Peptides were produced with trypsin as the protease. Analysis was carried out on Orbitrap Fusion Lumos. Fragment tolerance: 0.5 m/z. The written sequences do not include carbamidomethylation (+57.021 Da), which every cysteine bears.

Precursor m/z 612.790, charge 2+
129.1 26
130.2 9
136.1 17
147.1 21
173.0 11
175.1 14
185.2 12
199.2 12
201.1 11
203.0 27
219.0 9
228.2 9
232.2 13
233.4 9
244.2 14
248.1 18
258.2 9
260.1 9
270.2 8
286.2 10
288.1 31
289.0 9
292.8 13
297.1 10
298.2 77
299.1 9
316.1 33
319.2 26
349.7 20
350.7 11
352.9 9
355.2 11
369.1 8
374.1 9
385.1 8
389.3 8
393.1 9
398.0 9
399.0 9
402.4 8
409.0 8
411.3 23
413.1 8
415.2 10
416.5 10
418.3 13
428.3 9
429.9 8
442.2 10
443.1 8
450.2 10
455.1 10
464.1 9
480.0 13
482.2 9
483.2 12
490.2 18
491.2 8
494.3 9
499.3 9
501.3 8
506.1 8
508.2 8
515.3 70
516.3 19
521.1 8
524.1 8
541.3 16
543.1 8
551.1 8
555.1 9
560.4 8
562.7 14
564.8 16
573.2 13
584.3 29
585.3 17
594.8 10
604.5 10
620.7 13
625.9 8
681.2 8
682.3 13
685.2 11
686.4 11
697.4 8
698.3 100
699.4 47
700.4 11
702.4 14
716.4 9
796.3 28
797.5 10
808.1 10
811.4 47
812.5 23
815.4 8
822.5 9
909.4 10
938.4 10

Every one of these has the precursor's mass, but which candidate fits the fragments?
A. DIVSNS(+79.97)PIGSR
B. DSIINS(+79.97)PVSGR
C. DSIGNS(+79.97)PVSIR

Answer: B
b and y ions matched: 4 for A, 15 for B and 8 for C.

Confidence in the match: very strong, 99%
Identified fragments:
- 175.1: y1
- 232.2: y2
- 319.2: y3
- 418.3: y4
- 515.3: y5
- 682.3: y6
- 796.3: y7
- 909.4: y8
- 203.0: b2
- 316.1: b3
- 584.3: y6-98
- 698.3: y7-98
- 811.4: y8-98
- 298.2: b3-18
- 411.3: b4-18
- 288.1: a3
- 516.3: y5 M+1
- 699.4: y7-98 M+1
- 797.5: y7 M+1
- 812.5: y8-98 M+1